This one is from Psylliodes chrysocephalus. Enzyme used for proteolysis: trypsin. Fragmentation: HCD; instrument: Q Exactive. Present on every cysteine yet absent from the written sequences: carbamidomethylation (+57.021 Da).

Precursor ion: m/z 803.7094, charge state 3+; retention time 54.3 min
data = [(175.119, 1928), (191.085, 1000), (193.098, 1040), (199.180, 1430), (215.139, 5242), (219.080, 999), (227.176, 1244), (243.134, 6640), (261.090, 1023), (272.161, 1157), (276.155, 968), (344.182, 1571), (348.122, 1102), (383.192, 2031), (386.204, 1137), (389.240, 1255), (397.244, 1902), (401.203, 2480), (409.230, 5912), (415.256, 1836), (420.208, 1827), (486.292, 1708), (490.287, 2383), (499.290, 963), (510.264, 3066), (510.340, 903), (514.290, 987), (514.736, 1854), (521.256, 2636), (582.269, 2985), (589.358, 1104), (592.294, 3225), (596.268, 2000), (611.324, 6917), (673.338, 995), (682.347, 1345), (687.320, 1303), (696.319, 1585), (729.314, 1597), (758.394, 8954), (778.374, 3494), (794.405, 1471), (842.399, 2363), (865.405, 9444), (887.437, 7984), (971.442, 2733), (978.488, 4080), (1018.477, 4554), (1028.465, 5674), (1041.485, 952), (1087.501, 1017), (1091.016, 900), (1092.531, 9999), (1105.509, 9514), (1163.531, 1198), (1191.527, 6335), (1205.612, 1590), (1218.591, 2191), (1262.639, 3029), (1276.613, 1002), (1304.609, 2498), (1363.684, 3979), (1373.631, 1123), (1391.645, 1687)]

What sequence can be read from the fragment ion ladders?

The neutral mass is 2408.106 Da for the 3+ precursor at m/z 803.7094.

Series: y; read from: C-terminus; start: water plus a proton (19.018):
y1 175.119: +156.101 = R
y3 409.230: +234.111 = a gap that fits A + Y, or F + S, or H + P (order open)
y5 611.324: +202.094 = a gap that fits A + M, or T + T (order open)
y6 758.394: +147.070 = F
y7 887.437: +129.043 = E
y8 1018.477: +131.040 = M
y9 1105.509: +87.032 = S
y10 1218.591: +113.082 = L/I
Intact peptide (MH+) less the final y ion: 1190.52 = residues not identified by this step

b ladder (N-terminus first), start = proton (1.007):
b? 729.314: +728.307 = residues not identified by this step
b? 842.399: +113.085 = L/I
b? 971.442: +129.043 = E
b? 1028.465: +57.023 = G
b? 1191.527: +163.062 = Y
b? 1304.609: +113.082 = L/I
b? 1391.645: +87.036 = S

These steps get as far as [728.307]LEGYLSMEF[202.094][234.111]R, leaving the gaps open. L stands for leucine or isoleucine, which have the same mass.

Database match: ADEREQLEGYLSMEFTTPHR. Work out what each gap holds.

728.307 Da is ADEREQ, whose residues add up to 728.309.
202.094 Da is TT, whose residues add up to 202.095.
234.111 Da is PH, whose residues add up to 234.112.
The whole peptide comes to 2408.107 Da, against 2408.106 measured.

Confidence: 99%
Fragment matches: 175.119 [y1]; 409.230 [y3]; 611.324 [y5]; 758.394 [y6]; 887.437 [y7]; 1018.477 [y8]; 1105.509 [y9]; 1218.591 [y10]; 729.314 [b6]; 842.399 [b7]; 971.442 [b8]; 1028.465 [b9]; 514.736 [b9^2]; 1191.527 [b10]; 596.268 [b10^2]; 1304.609 [b11]; 1391.645 [b12]; 696.319 [b12^2]; 1087.501 [y9-H2O]; 1373.631 [b12-H2O]; 687.320 [b12-H2O^2]; 1163.531 [a10]; 1276.613 [a11]; 191.085 [SM-CO internal]; 215.139 [LE-CO internal]; 219.080 [SM internal]; 243.134 [LE internal]; 261.090 [ME internal]; 348.122 [SME internal]